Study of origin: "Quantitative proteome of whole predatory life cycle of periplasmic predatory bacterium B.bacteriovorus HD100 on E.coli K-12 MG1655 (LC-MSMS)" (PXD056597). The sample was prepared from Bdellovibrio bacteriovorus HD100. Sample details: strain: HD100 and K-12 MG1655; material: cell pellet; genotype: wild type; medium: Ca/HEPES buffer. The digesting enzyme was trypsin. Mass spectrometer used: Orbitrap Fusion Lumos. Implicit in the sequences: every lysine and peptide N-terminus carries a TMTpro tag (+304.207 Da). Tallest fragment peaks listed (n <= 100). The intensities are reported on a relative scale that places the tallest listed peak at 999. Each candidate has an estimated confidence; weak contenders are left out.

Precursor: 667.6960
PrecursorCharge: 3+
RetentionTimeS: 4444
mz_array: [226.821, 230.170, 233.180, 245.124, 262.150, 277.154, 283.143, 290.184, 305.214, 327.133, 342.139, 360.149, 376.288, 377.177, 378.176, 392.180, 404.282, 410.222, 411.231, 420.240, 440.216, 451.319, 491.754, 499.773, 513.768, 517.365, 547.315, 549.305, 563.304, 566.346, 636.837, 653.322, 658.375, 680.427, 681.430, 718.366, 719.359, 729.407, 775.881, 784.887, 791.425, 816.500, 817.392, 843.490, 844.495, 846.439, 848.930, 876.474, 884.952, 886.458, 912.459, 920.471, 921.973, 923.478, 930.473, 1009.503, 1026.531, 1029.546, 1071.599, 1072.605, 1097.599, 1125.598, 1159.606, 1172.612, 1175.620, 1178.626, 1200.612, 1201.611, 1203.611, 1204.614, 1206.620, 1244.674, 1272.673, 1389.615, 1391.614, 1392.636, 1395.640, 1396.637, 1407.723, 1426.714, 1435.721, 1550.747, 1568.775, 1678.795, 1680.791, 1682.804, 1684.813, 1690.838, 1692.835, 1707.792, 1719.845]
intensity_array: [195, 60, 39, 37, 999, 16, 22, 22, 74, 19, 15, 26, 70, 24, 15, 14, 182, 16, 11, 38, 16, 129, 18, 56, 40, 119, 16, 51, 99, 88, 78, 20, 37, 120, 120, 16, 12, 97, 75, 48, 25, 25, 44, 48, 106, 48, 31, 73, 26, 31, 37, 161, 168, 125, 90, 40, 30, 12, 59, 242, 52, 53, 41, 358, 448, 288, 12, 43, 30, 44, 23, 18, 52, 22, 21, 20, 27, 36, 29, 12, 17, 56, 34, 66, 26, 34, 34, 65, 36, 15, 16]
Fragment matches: 305.214 tag ion | 420.240 b1 | 451.319 y1 | 513.768 b5++ | 563.304 b6++ | 566.346 y2 | 636.837 b7++ | 718.366 b8++ | 729.407 y3 | 775.881 b9++ | 791.425 y9++ | 846.439 b4-NH3 | 876.474 y4 | 1009.503 b5-NH3 | 1026.531 b5 | 1097.599 a6 | 1125.598 b6 | 1244.674 a7 | 1272.673 b7 | 1407.723 y8-H2O | 1435.721 b8 | 1550.747 b9
Proposed sequence: DRWTYVFYDK
Estimated confidence: 99%
Modified residues: only the fixed ones; Theoretical neutral mass: 2000.0653 Da; Precursor error: +0.4 ppm; Share of listed intensity explained: 19%; Bonds covered: 6 of 9; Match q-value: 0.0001; Protein: Putative lipoprotein (Bd0275, Q6MR26); Protein positions: 56-65; Organism: Bdellovibrio bacteriovorus; Stretches of unproven order: R2-Y5
Looks chimeric with: VLYYIDSR/2 at m/z 666.88, with 262.150 y2 | 377.177 y3 | 517.365 b2 | 653.322 y5 | 680.427 b3 | 843.490 b4 | 1071.599 b6